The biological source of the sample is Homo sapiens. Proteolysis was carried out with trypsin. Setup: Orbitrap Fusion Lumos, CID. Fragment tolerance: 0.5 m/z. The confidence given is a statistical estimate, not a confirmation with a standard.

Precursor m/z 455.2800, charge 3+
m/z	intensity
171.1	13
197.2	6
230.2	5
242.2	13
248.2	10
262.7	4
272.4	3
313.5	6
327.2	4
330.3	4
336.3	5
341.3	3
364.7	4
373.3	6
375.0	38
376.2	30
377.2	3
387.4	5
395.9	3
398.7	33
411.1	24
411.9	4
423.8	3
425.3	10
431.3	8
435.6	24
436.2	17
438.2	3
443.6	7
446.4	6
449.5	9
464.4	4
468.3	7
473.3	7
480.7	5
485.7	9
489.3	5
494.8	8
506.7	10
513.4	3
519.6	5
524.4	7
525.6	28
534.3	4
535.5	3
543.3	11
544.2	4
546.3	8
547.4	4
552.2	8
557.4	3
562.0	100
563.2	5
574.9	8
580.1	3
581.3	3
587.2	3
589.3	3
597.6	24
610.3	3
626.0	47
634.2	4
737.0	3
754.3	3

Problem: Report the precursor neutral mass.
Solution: Computed: 1362.818 Da. Method: (m/z − 1.00728) × 3.

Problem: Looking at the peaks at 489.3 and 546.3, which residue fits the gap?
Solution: The difference is 57.0, which corresponds to glycine (G), residue mass 57.0.

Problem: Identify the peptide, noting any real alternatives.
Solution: LGAPQTHLGLK[TMT6plex], 0.99

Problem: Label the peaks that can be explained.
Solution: 489.3 [y2]; 546.3 [y3]; 562.0 [y8²⁺]; 375.0 [y8³⁺]; 597.6 [y9²⁺]; 626.0 [y10²⁺]; 171.1 [b2]; 242.2 [b3]; 494.8 [b10²⁺]; 485.7 [b10-H2O²⁺]; 398.7 [y5²⁺ or y9³⁺]

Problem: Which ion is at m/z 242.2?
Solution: The ion b3 accounts for m/z 242.2: the first 3 residues (LGA), charge 1+.

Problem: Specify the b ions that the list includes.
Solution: b2, b3 and b10.